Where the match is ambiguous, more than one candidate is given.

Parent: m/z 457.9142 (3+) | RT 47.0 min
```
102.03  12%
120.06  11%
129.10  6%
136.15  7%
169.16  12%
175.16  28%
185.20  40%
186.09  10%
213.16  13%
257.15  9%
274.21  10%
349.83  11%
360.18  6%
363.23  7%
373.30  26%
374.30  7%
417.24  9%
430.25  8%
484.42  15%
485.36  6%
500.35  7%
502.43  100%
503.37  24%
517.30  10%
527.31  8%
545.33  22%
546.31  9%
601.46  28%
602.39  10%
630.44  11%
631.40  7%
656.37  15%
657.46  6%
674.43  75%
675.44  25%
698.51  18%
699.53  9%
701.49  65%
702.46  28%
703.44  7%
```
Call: KGPFDEPVEVVR
Reliability: 99%
Could also be: none found
Modifications: none | Chemical formula: C62H98N16O19 | Intensity explained: 66% | Bonds covered: 7 of 11 | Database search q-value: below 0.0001 | Source protein: Transmembrane protein (TGRH88_057470, A0A7J6JTR0) | Taxon: Toxoplasma gondii
Peak identities: y1 = 175.16; y2 = 274.21; y3 = 373.30; y4 = 502.43; y5 = 601.46; y6 = 698.51; y6 2+ = 349.83; b4 = 430.25; b6 = 674.43; b9 2+ = 500.35; y4-H2O = 484.42; b2-NH3 = 169.16; b5-H2O = 527.31; b6-H2O = 656.37; a5 = 517.30; b5 or y9 2+ = 545.33; immonium F = 120.06; y3 M+1 = 374.30; y4 M+1 = 503.37; y5 M+1 = 602.39; b6-H2O M+1 = 657.46; b6 M+1 = 675.44; y6 M+1 = 699.53

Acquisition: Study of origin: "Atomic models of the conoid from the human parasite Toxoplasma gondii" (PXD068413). Taxonomy: Toxoplasma gondii. Digestion enzyme: trypsin. Measurements were performed with Orbitrap Eclipse as the instrument. MS2 resolution: low (0.5 m/z tolerance).